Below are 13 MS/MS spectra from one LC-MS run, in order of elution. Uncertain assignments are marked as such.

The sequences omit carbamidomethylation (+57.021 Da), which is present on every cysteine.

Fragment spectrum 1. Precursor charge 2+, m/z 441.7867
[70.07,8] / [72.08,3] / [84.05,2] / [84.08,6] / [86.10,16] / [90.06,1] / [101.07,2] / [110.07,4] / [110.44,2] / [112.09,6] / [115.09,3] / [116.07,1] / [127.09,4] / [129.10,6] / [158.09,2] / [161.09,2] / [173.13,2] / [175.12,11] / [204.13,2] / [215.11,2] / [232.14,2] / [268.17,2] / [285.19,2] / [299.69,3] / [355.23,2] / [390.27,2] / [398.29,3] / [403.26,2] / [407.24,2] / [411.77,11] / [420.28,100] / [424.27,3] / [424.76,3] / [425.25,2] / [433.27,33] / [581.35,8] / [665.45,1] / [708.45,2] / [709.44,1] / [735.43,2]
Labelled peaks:
  433.27 prec-NH3^2+
  86.10 imm(L/I)
  175.12 y1
  581.35 y5-NH3
  70.07 imm(P)
  129.10 a1
  84.08 imm(K-NH3)
  112.09 imm(R-NH3)
  424.27 b3-NH3
  299.69 y5^2+
  158.09 y1-NH3
  425.25 y4-NH3
  268.17 b2-NH3
  285.19 b2
  232.14 y2
  355.23 y6-NH3^2+
  708.45 b6
  215.11 y2-NH3
  709.44 y6-NH3
Ranking:
1. (carb)-LKRPIGR [60%]
2. LK(carb)RPIGR [25%]
Protein match: Uncharacterized protein (NITINOP_2733, A0A0S4KWE2) | Position in protein: 119-125 | Taxon: Candidatus Nitrospira

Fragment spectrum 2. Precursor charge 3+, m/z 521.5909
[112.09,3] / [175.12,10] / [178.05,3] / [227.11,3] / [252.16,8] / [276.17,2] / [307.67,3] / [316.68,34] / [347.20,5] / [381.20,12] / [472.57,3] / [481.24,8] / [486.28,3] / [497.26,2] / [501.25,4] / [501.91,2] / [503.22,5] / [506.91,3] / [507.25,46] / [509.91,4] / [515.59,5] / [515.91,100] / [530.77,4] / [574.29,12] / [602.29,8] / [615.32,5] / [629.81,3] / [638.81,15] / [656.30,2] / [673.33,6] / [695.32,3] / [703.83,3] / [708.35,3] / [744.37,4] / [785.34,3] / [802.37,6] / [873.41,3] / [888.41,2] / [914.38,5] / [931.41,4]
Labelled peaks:
  515.91 prec-NH3^3+
  316.68 y5^2+
  638.81 y11^2+
  574.29 y10^2+
  381.20 y6^2+
  175.12 y1
  252.16 y4^2+
  602.29 b5
  481.24 y8^2+
  673.33 b6
  802.37 b7
  515.59 prec-H2O^3+
  615.32 y5-NH3
  347.20 y3
  914.38 b8-NH3
  503.22 b4
  744.37 y6-NH3
  530.77 y9^2+
  931.41 b8
  708.35 y12-NH3^2+
  785.34 b7-NH3
  629.81 y11-H2O^2+
  873.41 y7-NH3
  486.28 y4-NH3
  307.67 y5-H2O^2+
  112.09 imm(R-NH3)
  656.30 b6-NH3
  276.17 y2
Ranking:
1. (carb)-SRESVAEEERATR [75%]

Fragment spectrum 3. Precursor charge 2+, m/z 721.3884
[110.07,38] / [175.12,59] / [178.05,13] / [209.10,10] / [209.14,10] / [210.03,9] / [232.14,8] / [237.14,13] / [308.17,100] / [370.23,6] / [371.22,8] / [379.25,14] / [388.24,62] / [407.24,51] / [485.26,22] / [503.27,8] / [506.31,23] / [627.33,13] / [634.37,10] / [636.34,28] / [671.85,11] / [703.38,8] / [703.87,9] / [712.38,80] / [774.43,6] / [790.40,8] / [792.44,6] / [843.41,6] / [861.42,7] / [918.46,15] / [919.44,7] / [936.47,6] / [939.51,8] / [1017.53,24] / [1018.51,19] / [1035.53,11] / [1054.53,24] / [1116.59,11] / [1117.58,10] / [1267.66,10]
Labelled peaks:
  308.17 b3
  712.38 prec-H2O^2+
  388.24 y3
  175.12 y1
  407.24 b4
  110.07 imm(H)
  636.34 y11^2+
  1017.53 y9-H2O
  1054.53 b10
  506.31 b5
  485.26 y4-H2O
  1018.51 y9-NH3
  918.46 y8-H2O
  379.25 a4
  627.33 y11-H2O^2+
  237.14 int(HV)
  671.85 y12^2+
  1116.59 y10-H2O
  1035.53 y9
  1267.66 b12
  634.37 b6
  209.10 int(AH)
  1117.58 y10-NH3
  209.14 int(HV-CO)
  371.22 y3-NH3
  790.40 y7-H2O
  503.27 y4
  939.51 b9
  919.44 y8-NH3
  774.43 b8-H2O
  936.47 y8
  370.23 y3-H2O
  792.44 b8
Ranking:
1. VAHVVQSAFN(deam)GRR [99%]
Calculated mass: 1440.7586 Da | Bonds covered: 10 of 12 | Protein match: fructose-bisphosphate aldolase (fbaB, A0A0S4KUF4) | Position in protein: 235-247 | Taxon: Candidatus Nitrospira

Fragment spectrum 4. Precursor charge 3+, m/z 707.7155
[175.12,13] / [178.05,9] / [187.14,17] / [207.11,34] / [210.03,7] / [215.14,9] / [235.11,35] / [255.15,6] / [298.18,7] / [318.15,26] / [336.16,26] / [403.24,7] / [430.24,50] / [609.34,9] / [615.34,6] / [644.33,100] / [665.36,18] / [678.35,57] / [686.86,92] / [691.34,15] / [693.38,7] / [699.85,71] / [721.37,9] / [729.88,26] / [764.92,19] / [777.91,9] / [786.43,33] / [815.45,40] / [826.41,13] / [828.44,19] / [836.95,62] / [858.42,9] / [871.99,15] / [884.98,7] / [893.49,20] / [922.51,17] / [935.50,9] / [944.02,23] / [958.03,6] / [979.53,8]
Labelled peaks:
  644.33 y12^2+
  836.95 y15^2+
  430.24 y4
  235.11 b2
  207.11 a2
  786.43 y14^2+
  318.15 b3-H2O
  729.88 y13^2+
  336.16 b3
  944.02 y17^2+
  893.49 y16^2+
  828.44 y15-NH3^2+
  187.14 int(TL-CO)
  826.41 y8
  175.12 y1
  721.37 y13-NH3^2+
  215.14 int(TL)
  935.50 y17-NH3^2+
  777.91 y14-NH3^2+
  979.53 y18^2+
  884.98 y16-NH3^2+
  255.15 y2-NH3
Ranking:
1. YATLTLK(carb)PAHRPSPDASPR [90%]
Calculated mass: 2120.1127 Da | Bonds covered: 10 of 18 | Protein match: DUF1015 domain-containing protein (NITINOP_3382, A0A0S4KVC5) | Position in protein: 331-349 | Taxon: Candidatus Nitrospira

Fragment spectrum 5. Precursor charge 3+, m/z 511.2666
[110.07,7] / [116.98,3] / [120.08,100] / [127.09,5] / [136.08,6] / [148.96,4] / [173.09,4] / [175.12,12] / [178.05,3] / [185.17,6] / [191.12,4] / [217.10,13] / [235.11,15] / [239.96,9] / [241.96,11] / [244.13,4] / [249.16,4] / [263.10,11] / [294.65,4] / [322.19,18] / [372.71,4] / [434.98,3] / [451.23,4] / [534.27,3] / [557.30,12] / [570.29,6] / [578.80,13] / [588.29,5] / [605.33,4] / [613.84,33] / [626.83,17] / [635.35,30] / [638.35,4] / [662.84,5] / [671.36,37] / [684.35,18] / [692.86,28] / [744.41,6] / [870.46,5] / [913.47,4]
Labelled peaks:
  120.08 imm(F)
  635.35 y10^2+
  692.86 y11^2+
  322.19 y2
  684.35 y11-NH3^2+
  626.83 y10-NH3^2+
  235.11 a2
  578.80 y9^2+
  175.12 y1
  263.10 b2
  110.07 imm(H)
  570.29 y9-NH3^2+
  588.29 y4
  913.47 y7
  451.23 y3
  294.65 y4^2+
Ranking:
1. FDLSRPGK(carb)HEFR [80%]

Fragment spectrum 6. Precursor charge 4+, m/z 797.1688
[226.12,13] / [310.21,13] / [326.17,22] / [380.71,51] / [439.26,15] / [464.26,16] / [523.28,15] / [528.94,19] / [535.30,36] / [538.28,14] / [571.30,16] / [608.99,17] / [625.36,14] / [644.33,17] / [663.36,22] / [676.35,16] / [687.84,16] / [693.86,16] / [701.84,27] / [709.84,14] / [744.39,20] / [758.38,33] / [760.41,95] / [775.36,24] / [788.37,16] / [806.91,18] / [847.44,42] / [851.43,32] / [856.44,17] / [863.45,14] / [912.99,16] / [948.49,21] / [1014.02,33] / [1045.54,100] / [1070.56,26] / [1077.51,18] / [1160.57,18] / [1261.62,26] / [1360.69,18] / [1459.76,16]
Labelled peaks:
  1045.54 y10
  760.41 y7
  380.71 y7^2+
  847.44 y8
  535.30 y5
  758.38 b15^2+
  1070.56 b21^2+
  1261.62 y12
  326.17 int(PID)
  663.36 y6
  948.49 y9
  744.39 y29^4+
  1360.69 y13
  1160.57 y11
  806.91 b16^2+
  608.99 b18^3+
  912.99 b18^2+
  464.26 y4
  1459.76 y14
  523.28 y10^2+
  439.26 b4
  863.45 b17^2+
  538.28 b16^3+
  625.36 int(PIVVTD)
  310.21 int(PIV)
  226.12 int(PQ)
Ranking:
1. IPIDPAIREGGDSGHPIVVTDPTSPQAAAFR picked at isotope +1 [90%]
Calculated mass: 3183.6313 Da | Bonds covered: 15 of 30 | Protein match: Iron-sulfur cluster carrier protein (mrp, A0A0S4KV61) | Position in protein: 227-257 | Taxon: Candidatus Nitrospira

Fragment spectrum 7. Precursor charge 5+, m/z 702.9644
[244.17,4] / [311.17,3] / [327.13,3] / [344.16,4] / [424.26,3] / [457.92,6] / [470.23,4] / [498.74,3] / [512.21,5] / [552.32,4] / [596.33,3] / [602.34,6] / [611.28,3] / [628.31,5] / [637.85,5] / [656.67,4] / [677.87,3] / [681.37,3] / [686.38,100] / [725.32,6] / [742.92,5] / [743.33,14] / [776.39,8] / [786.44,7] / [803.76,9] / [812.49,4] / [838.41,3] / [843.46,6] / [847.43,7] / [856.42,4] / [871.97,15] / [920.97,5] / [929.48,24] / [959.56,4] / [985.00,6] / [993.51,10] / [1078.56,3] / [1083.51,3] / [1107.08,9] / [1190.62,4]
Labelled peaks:
  686.38 y13^2+
  929.48 y18^2+
  871.97 y17^2+
  743.33 b7
  993.51 y19^2+
  1107.08 y22^2+
  803.76 y24^3+
  786.44 y15^2+
  602.34 y11^2+
  985.00 y19-NH3^2+
  457.92 y13^3+
  725.32 b7-H2O
  843.46 y16^2+
  628.31 b6
  742.92 y14^2+
  637.85 y12^2+
  920.97 y18-NH3^2+
  512.21 b5-NH3
  856.42 b8
  552.32 int(PVGGIQ)
  344.16 b3
  677.87 y13-NH3^2+
  424.26 int(PVGGI)
  1083.51 b11-H2O
  611.28 b6-NH3
  311.17 int(PVGG)
  838.41 b8-H2O
  327.13 b3-NH3
  1078.56 y21^2+
  596.33 y5-NH3
Ranking:
1. QSQQGVDITGSPVGGIQN(deam)GNSIPATAYGVVPANRR picked at isotope +1 [90%]
Calculated mass: 3508.7659 Da | Bonds covered: 16 of 34 | Protein match: Putative Iron(III) dicitrate transport protein FecA (NITINOP_1884, A0A0S4KUJ1) | Position in protein: 351-385 | Taxon: Candidatus Nitrospira

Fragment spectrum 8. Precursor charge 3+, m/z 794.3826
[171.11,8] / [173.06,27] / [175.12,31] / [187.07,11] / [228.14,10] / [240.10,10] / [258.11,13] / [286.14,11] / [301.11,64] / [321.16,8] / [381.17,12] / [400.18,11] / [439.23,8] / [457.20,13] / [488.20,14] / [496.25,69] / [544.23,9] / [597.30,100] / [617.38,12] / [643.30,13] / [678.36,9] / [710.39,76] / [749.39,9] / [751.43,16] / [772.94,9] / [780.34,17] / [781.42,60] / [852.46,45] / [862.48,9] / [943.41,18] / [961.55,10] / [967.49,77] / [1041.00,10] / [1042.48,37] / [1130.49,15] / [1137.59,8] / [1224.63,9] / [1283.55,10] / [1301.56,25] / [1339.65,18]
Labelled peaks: none made
Ranking: not identified

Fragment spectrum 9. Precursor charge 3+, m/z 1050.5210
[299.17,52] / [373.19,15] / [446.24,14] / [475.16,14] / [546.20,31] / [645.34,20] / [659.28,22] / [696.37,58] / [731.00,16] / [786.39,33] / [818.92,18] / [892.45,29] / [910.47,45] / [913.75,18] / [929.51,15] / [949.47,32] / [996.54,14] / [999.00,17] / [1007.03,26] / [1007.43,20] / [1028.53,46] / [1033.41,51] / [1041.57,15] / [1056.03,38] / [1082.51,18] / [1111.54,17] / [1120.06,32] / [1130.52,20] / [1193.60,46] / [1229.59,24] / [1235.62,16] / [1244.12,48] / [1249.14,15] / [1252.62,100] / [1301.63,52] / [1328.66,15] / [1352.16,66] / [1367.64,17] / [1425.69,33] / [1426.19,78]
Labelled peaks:
  1252.62 y12
  1426.19 y25^2+ iso1
  1352.16 y24^2+
  696.37 y6
  299.17 b3
  1301.63 y23^2+
  1244.12 y22^2+
  1193.60 y21^2+
  910.47 y8
  1056.03 y19^2+
  1425.69 y25^2+
  949.47 y17^2+
  892.45 y16^2+
  818.92 y15^2+
  1082.51 y10
  1367.64 y13
  999.00 y18^2+
  1235.62 y22-NH3^2+
  446.24 b4
Ranking:
1. IGQFTDTFQNVNFRIDGLGDVDSISAYR picked at isotope +1 [99%]
Calculated mass: 3147.5261 Da | Bonds covered: 15 of 27 | Protein match: PEP-CTERM protein-sorting domain-containing protein (NITINOP_3193, A0A0S4KVL6) | Position in protein: 111-138 | Taxon: Candidatus Nitrospira

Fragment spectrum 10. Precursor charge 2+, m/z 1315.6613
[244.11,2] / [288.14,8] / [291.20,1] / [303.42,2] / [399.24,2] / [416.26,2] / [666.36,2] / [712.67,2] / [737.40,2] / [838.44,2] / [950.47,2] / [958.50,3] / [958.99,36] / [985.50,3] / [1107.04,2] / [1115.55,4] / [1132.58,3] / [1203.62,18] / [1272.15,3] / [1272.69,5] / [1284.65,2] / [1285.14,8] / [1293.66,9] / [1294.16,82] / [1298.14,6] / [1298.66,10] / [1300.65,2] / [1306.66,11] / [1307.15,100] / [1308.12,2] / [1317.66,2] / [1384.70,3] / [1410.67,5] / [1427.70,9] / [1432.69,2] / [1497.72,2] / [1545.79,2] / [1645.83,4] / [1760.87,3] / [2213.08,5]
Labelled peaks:
  1307.15 prec-NH3^2+
  1203.62 y11
  1306.66 prec-H2O^2+
  1427.70 b12
  1410.67 b12-NH3
  1115.55 y10-NH3
  958.50 y17^2+
  1132.58 y10
  1317.66 y12
  838.44 y8
  416.26 y4
  737.40 y7
  399.24 y4-NH3
  1300.65 y12-NH3
  666.36 y6
Ranking:
1. (fo)-M(ox)LLPTDRNTLNNAFFTASYAGLR [25%]
2. M(ox)LLPT(fo)DRNTLNNAFFTASYAGLR [5%]

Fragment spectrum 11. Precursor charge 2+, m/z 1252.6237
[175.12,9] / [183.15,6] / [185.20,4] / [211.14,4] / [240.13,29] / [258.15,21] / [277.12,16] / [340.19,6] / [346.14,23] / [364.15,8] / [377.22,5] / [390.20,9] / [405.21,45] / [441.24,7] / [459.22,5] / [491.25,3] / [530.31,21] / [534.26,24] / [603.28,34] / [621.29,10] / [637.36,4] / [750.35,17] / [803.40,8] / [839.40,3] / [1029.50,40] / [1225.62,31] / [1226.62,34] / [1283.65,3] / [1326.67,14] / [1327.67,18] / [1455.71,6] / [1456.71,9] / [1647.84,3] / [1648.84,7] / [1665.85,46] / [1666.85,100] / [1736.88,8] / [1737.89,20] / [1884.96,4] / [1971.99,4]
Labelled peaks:
  1665.85 y15
  405.21 b3
  1029.50 y9
  603.28 b5-H2O
  1226.62 y11 iso1
  1225.62 y11
  240.13 b2-H2O
  534.26 b4
  346.14 int(FES-H2O)
  258.15 b2
  530.31 y4
  1327.67 y12 iso1
  750.35 b6-H2O
  277.12 int(FE)
  1326.67 y12
  621.29 b5
  1456.71 y13 iso1
  390.20 int(IFE)
  175.12 y1
  803.40 y7
  1736.88 y16
  364.15 int(FES)
  441.24 int(PIET)
  183.15 int(PI-CO)
  340.19 int(PIE)
  1455.71 y13
  377.22 a3
  211.14 int(PI)
  637.36 int(PIETPV)
  1647.84 y15-H2O
  839.40 b7
Ranking:
1. (carb)-TIFESFAPIETPVPESADNQLR [90%]
Calculated mass: 2503.2231 Da | Bonds covered: 13 of 21 | Protein match: Uncharacterized protein (NITINOP_3201, A0A0S4KXT7) | Position in protein: 115-136 | Taxon: Candidatus Nitrospira

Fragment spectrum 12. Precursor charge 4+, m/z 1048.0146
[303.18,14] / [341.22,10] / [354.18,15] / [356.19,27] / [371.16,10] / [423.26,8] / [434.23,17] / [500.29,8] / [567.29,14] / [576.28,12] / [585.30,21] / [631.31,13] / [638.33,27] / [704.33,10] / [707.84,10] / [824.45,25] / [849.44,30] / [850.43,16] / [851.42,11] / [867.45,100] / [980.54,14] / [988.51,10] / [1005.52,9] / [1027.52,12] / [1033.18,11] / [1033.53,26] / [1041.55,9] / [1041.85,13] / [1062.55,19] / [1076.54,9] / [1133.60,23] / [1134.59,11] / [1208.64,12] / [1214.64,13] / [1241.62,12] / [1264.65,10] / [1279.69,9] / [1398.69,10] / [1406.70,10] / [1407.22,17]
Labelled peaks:
  849.44 y9
  356.19 int(NQI)
  1133.60 y13
  1062.55 y12
  303.18 y3
  567.29 y13^2+
  1214.64 y14-H2O
  851.42 b8
  988.51 y11-NH3
  1005.52 y11
Ranking:
1. GNLTHWAAYSITGYQMDFDNQIITQSVAGGVGSTLTSAGR picked at isotope +1 [60%]

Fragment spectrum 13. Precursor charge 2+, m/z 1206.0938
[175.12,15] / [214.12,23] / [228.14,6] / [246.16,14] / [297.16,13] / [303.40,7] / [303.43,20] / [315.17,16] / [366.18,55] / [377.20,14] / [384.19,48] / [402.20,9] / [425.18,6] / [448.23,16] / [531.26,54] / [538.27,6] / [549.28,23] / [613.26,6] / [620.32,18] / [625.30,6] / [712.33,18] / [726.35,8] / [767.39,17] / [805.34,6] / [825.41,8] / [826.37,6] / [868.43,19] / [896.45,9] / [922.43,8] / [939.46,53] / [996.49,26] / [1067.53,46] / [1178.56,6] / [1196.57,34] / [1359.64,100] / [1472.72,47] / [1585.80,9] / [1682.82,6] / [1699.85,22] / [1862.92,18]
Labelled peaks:
  1359.64 y12
  531.26 b5-H2O
  939.46 b8
  384.19 b4-H2O
  1472.72 y13
  1067.53 y10
  1196.57 y11
  996.49 y9
  214.12 b2
  549.28 y5
  1699.85 y15
  868.43 y8
  620.32 y6
  712.33 b6
  767.39 y7
  315.17 b3
  448.23 y4
  175.12 y1
  246.16 y2
  377.20 y3
  297.16 b3-H2O
  402.20 b4
  1585.80 y14
  922.43 b8-NH3
  1178.56 y11-H2O
  1682.82 y15-NH3
  228.14 int(NL)
  425.18 int(FYN)
  538.27 int(FYNL)
  826.37 b7
Ranking:
1. (carb)-AVTSFYNLIYEAQTFATAMAR [85%]
Calculated mass: 2410.1627 Da | Bonds covered: 18 of 20 | Protein match: Uncharacterized protein (NITINOP_0868, A0A0S4KN20) | Position in protein: 8-28 | Taxon: Candidatus Nitrospira

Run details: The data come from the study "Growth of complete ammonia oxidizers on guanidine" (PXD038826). The biological source of the sample is Candidatus Nitrospira inopinata. Cleavage enzyme: trypsin. The measurements used Q Exactive HF as the mass spectrometer and HCD for fragmentation.